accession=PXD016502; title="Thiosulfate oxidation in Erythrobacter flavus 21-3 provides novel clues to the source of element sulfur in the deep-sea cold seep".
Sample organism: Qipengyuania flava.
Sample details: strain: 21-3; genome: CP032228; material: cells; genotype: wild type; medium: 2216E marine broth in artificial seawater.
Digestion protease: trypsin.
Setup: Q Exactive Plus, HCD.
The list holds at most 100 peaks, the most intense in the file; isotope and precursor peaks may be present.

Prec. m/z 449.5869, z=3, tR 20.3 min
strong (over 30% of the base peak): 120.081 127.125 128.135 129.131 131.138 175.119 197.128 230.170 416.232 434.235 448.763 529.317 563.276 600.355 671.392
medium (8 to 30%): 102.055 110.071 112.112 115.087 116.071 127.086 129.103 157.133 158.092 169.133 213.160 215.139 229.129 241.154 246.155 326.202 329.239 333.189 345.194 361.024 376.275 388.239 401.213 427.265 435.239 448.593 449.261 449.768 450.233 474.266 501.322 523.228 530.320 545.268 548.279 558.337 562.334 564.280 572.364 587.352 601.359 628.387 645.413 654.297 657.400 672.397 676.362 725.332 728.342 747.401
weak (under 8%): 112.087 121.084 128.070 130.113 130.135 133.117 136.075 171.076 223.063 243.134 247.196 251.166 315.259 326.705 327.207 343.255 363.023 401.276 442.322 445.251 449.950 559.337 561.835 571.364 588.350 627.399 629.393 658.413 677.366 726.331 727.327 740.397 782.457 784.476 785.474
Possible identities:
1. (+229.16)-DAIAALETSAR (prob. 0.99)
Mods: a TMT 6/10/11-plex tag on the N-terminus | Elemental formula: C54[13C]4H100N15[15N]O20 | Theoretical neutral mass: 1345.7404 Da | Precursor error: -1.2 ppm | Intensity explained: 62% | Bonds covered: 10 of 10 | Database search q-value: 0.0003 | Neutral mass: 1345.739 Da | Order taken from the database: none
What each peak is: 102.055 imm(E), 112.087 imm(R-NH3), 127.125 reporter, 128.135 reporter, 129.131 reporter, 130.135 reporter, 131.138 reporter, 158.092 y1-NH3, 175.119 y1, 215.139 internal LE-CO, 229.129 y2-NH3, 230.170 cleaved tag, 243.134 internal LE, 246.155 y2, 333.189 y3, 345.194 b1, 388.239 a2, 416.232 b2, 434.235 y4, 435.239 y4 13C, 501.322 a3, 529.317 b3, 530.320 b3 13C, 545.268 y5-H2O, 563.276 y5, 564.280 y5 13C, 572.364 a4, 600.355 b4, 601.359 b4 13C, 671.392 b5, 672.397 b5 13C, 676.362 y6, 677.366 y6 13C, 747.401 y7, 784.476 b6, 785.474 b6 13C